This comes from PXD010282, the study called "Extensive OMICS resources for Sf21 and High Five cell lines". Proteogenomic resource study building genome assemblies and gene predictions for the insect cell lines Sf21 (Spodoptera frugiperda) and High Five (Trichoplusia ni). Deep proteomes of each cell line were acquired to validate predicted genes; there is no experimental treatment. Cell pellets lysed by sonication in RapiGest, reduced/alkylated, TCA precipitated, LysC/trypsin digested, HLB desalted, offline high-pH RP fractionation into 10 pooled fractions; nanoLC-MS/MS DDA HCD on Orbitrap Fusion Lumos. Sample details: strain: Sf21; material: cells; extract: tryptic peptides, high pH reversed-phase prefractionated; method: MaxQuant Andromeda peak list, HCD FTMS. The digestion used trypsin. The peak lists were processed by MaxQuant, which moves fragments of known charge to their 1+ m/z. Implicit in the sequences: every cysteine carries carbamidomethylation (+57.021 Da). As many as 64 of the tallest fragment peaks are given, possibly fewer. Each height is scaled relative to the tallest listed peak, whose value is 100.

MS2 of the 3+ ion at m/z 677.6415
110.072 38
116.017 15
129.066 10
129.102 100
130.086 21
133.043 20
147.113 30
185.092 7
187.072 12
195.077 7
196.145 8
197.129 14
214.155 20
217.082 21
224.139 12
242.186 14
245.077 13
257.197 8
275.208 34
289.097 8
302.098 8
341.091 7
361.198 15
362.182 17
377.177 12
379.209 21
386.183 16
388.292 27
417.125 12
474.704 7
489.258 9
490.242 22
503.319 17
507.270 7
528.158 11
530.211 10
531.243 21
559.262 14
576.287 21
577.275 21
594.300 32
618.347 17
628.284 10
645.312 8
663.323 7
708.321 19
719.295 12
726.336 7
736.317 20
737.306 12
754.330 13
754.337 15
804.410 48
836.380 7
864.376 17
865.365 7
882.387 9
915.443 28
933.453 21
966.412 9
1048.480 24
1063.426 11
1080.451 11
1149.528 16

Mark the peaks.
mz,ion
129.102,y1-H2O
804.410,y7
110.072,Imm-H
275.208,y2
594.300,b5
147.113,y1
915.443,y8-H2O
388.292,y3
1048.480,y9
490.242,b4-NH3
379.209,b3
576.287,b5-H2O
577.275,b5-NH3
217.082,internal TD
933.453,y8
130.086,y1-NH3
736.317,b6-H2O
133.043,Imm-C(cam)
214.155,a2
618.347,y5
362.182,b3-NH3
864.376,b7-H2O
503.319,y4
1149.528,y10
361.198,b3-H2O
242.186,internal LK
245.077,internal DE
754.330,b6
187.072,internal EG
737.306,b6-NH3
224.139,b2-H2O
417.125,internal GEDD
1080.451,b9-H2O
882.387,b7
966.412,b8-NH3
489.258,b4-H2O
257.197,y2-H2O
302.098,internal DEG
289.097,internal CQ
865.365,b7-NH3
726.336,a6
507.270,b4

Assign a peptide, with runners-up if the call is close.
- QLHQSCQTDEGEDDLKK, 99%

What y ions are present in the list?
y1, y2, y3, y4, y5, y7, y8, y9 and y10.

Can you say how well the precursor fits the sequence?
The calculated m/z is 677.6410, so the error is +0.8 ppm.